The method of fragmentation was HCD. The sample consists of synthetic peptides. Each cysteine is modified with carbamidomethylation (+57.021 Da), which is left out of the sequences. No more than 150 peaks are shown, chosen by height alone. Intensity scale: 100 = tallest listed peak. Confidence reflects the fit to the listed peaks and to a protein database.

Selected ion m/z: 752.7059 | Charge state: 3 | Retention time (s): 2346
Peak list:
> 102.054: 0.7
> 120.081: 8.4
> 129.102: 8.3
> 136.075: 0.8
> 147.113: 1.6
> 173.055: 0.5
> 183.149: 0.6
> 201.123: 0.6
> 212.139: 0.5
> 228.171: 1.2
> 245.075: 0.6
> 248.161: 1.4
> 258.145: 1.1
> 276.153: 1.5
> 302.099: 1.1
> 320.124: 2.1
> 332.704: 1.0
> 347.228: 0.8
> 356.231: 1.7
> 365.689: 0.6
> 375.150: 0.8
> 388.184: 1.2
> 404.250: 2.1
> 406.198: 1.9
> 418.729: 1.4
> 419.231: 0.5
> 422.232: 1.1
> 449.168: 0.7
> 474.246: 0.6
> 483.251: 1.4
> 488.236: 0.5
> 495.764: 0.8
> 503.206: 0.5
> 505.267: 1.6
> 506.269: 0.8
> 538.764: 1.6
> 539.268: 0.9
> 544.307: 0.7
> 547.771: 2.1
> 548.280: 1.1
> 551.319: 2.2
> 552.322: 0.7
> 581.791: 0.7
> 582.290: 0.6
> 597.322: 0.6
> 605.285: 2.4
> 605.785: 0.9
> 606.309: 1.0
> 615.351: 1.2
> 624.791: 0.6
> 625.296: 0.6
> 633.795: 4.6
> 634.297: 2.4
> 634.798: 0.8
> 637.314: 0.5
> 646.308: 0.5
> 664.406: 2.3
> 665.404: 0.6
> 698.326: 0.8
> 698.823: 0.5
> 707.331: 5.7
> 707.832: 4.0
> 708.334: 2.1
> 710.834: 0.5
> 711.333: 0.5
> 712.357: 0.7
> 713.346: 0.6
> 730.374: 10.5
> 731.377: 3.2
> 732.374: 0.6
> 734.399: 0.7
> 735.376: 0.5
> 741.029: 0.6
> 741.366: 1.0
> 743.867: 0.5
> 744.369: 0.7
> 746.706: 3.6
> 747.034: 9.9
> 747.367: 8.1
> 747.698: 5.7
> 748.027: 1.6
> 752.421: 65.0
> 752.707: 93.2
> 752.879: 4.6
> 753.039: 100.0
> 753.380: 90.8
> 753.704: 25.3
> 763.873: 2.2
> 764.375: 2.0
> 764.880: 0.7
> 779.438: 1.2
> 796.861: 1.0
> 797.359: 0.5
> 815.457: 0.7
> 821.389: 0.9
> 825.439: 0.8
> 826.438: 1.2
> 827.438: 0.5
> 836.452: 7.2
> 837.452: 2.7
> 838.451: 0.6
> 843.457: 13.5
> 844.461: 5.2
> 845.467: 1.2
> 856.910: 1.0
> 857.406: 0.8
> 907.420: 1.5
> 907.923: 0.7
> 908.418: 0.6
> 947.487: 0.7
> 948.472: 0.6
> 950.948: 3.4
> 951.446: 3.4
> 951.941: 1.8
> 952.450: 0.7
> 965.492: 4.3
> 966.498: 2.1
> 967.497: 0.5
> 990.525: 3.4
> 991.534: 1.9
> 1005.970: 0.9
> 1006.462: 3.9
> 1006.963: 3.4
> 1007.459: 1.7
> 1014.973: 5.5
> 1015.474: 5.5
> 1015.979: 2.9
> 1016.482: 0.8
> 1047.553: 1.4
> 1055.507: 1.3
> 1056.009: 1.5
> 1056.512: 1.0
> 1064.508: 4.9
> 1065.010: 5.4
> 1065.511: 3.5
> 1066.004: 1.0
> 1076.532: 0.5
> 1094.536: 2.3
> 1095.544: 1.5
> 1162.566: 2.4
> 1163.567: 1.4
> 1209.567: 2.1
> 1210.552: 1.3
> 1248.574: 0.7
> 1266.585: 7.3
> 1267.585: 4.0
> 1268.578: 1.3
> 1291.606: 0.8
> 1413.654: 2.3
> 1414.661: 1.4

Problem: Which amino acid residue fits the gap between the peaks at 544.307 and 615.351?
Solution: Gap of 71.044 observed, consistent with residue mass 71.037 for alanine (A).

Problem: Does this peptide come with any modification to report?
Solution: Nope.

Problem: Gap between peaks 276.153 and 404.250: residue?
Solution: The gap amounts to 128.097; the matching residue is lysine (K) at residue mass 128.095.

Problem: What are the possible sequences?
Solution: KVQSTADIFGDEEGDLFKEK
Estimated confidence: confident
Other candidates: none close

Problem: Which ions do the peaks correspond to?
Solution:
y(1) 147.113
y(2) 276.153
y(3) 404.250
y(4) 551.319
y(5) 664.406
y(5)²⁺ 332.704
y(6) 779.438
y(7) 836.452
y(7)²⁺ 418.729
y(8) 965.492
y(8)²⁺ 483.251
y(9) 1094.536
y(9)²⁺ 547.771
y(10) 1209.567
y(10)²⁺ 605.285
y(11) 1266.585
y(11)²⁺ 633.795
y(12) 1413.654
y(12)²⁺ 707.331
y(13)²⁺ 763.873
y(14)²⁺ 821.389
y(15)²⁺ 856.910
y(16)²⁺ 907.420
y(17)²⁺ 950.948
y(17)³⁺ 634.297
y(18)²⁺ 1014.973
y(19)²⁺ 1064.508
b(2) 228.171
b(3) 356.231
b(5) 544.307
b(6) 615.351
b(7) 730.374
b(7)²⁺ 365.689
b(8) 843.457
b(8)²⁺ 422.232
b(9) 990.525
b(9)²⁺ 495.764
b(10) 1047.553
b(11) 1162.566
b(11)²⁺ 581.791
b(12) 1291.606
b(12)²⁺ 646.308
b(13)²⁺ 710.834
b(15)²⁺ 796.861
b(19)²⁺ 1055.507
y(1)-H2O 129.102
y(2)-H2O 258.145
y(8)-H2O 947.487
y(8)-NH3 948.472
y(8)-H2O²⁺ 474.246
y(9)-H2O 1076.532
y(9)-H2O²⁺ 538.764
y(11)-H2O 1248.574
y(11)-H2O²⁺ 624.791
y(12)-H2O²⁺ 698.326
y(18)-H2O²⁺ 1005.970
y(18)-NH3²⁺ 1006.462
b(7)-H2O 712.357
b(7)-NH3 713.346
b(8)-H2O 825.439
b(8)-NH3 826.438
a(8) 815.457
parent-H2O³⁺ 746.706
parent-NH3³⁺ 747.034
parent³⁺ 752.707
internal-GD 173.055
internal-DE 245.075
internal-GDE 302.099
internal-FGD 320.124
internal-STAD 375.150
internal-QSTA 388.184
internal-FGDE 449.168
Imm-E 102.054
Imm-F 120.081
y(7)²⁺ iso1 419.231
y(9)-H2O²⁺ iso1 539.268
y(4) iso1 552.322
b(11)²⁺ iso1 582.290
y(10)²⁺ iso1 605.785
y(11)-H2O²⁺ iso1 625.296
y(5) iso1 665.404
y(12)-H2O²⁺ iso1 698.823
y(12)²⁺ iso1 707.832
y(12)²⁺ iso2 708.334
b(13)²⁺ iso1 711.333
b(7) iso1 731.377
b(7) iso2 732.374
parent-NH3³⁺ iso1 747.367
parent-NH3³⁺ iso2 747.698
parent-NH3³⁺ iso3 748.027
parent³⁺ iso1 753.039
parent³⁺ iso2 753.380
y(13)²⁺ iso1 764.375
y(13)²⁺ iso2 764.880
b(15)²⁺ iso1 797.359
b(8)-NH3 iso1 827.438
y(7) iso1 837.452
y(7) iso2 838.451
b(8) iso1 844.461
b(8) iso2 845.467
y(15)²⁺ iso1 857.406
y(16)²⁺ iso1 907.923
y(16)²⁺ iso2 908.418
y(17)²⁺ iso1 951.446
y(17)²⁺ iso2 951.941
y(17)²⁺ iso3 952.450
y(8) iso1 966.498
y(8) iso2 967.497
b(9) iso1 991.534
y(18)-NH3²⁺ iso1 1006.963
y(18)-NH3²⁺ iso2 1007.459
y(18)²⁺ iso1 1015.474
y(18)²⁺ iso2 1015.979
y(18)²⁺ iso3 1016.482
b(19)²⁺ iso1 1056.009
b(19)²⁺ iso2 1056.512
y(19)²⁺ iso1 1065.010
y(19)²⁺ iso2 1065.511
y(19)²⁺ iso3 1066.004
y(9) iso1 1095.544
b(11) iso1 1163.567
y(11) iso1 1267.585
y(11) iso2 1268.578
y(12) iso1 1414.661